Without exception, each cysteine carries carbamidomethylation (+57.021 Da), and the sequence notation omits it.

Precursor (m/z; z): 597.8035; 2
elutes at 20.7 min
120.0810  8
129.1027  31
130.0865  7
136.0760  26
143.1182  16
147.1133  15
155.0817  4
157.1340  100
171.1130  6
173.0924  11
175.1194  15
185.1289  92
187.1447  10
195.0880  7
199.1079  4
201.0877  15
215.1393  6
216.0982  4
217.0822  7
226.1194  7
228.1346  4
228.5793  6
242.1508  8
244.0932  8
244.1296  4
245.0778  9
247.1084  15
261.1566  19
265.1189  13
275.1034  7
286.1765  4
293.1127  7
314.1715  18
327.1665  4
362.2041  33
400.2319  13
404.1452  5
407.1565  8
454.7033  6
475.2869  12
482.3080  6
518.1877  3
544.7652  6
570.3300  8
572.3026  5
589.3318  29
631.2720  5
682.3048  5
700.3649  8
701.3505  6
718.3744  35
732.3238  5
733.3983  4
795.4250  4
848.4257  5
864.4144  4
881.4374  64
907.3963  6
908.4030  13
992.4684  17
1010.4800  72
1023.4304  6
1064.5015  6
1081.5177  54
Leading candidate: LAEYENLTNK (very strong)
Elemental formula: C52H83N13O19
Calculated mass: 1193.5928 Da
Precursor mass error: -0.3 ppm
Intensity explained: 77%
Protein match: Ninein (NIN, Q8N4C6)
Organism: Homo sapiens
Observed mass: 1193.592 Da
Order taken from the database: none
Fragment ions: y1 147.1133, y2 261.1566, y3 362.2041, y4 475.2869, y5 589.3318, y6 718.3744, y7 881.4374, y8 1010.4800, y9 1081.5177, b2 185.1289, b3 314.1715, y1-H2O 129.1027, y1-NH3 130.0865, y2-NH3 244.1296, y5-NH3 572.3026, y6-H2O 700.3649, y6-NH3 701.3505, y7-NH3 864.4144, y8-H2O 992.4684, a2 157.1340, a3 286.1765, internal-AE-CO 173.0924, internal-LT-CO 187.1447, internal-AE 201.0877, internal-LT 215.1393, internal-TN 216.0982, internal-NL 228.1346, internal-EN 244.0932, internal-EY-CO 265.1189, internal-EY-H2O 275.1034, internal-EY 293.1127, internal-YEN 407.1565, immonium Y 136.0760

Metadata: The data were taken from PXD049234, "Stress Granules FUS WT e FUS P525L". organism=Homo sapiens. Conditions of this sample: material: stress granule immunoprecipitate; genotype: FUS wild type; treatment: anti-GFP pull-down (GFP-G3BP1); stress: sodium arsenite 0.5 mM. The proteins were cleaved with trypsin. Acquisition details: instrument Orbitrap Exploris 480, fragmentation HCD.